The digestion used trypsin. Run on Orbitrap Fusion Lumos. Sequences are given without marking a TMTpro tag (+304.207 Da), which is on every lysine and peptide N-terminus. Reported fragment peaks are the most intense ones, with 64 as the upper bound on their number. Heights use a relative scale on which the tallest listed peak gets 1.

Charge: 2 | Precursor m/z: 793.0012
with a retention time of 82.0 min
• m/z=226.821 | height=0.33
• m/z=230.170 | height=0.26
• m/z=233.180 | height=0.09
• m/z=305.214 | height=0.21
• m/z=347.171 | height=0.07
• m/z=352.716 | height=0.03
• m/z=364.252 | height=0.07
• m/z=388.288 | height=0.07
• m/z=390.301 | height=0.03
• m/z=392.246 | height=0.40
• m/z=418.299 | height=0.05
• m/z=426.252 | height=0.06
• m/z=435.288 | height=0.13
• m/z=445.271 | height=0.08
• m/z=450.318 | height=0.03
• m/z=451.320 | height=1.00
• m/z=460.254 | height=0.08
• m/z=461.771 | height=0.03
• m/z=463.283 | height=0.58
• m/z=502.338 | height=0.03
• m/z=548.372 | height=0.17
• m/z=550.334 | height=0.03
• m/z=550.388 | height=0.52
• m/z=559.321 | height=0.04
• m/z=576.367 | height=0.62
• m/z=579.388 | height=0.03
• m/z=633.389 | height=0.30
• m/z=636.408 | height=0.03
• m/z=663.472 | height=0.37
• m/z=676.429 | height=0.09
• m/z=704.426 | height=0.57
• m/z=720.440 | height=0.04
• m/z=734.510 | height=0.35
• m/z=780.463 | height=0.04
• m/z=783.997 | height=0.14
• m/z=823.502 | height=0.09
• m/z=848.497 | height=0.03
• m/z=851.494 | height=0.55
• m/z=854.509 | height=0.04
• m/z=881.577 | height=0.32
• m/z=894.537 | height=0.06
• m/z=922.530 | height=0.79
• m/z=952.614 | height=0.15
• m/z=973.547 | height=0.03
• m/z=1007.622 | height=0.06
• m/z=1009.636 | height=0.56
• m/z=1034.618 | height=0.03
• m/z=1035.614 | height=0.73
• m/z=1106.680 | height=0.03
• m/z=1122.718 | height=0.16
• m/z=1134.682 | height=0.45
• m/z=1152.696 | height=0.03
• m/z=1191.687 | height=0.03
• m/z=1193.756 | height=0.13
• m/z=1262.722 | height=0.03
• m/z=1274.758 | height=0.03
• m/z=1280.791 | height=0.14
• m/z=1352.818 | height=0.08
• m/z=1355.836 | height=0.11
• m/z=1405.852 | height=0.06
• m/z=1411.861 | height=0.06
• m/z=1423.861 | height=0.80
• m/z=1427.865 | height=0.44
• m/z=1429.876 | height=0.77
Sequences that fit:
* SAIGAFALVK [99%]
Mods: only the fixed ones
Monoisotopic mass: 1583.9896 Da
Bonds covered: 9 of 9
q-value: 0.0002
Precursor neutral mass: 1583.988 Da
Annotation: 451.320 -> y1, 550.388 -> y2, 663.472 -> y3, 734.510 -> y4, 881.577 -> y5, 952.614 -> y6, 1009.636 -> y7, 1122.718 -> y8, 1193.756 -> y9, 392.246 -> b1, 463.283 -> b2, 576.367 -> b3, 633.389 -> b4, 704.426 -> b5, 851.494 -> b6, 922.530 -> b7, 1035.614 -> b8, 1134.682 -> b9, 445.271 -> b2-18, 364.252 -> a1, 435.288 -> a2, 548.372 -> a3, 676.429 -> a5, 823.502 -> a6, 894.537 -> a7, 1007.622 -> a8, 783.997 -> p-18^2+, 347.171 -> internal-GAFA, 305.214 -> tag ion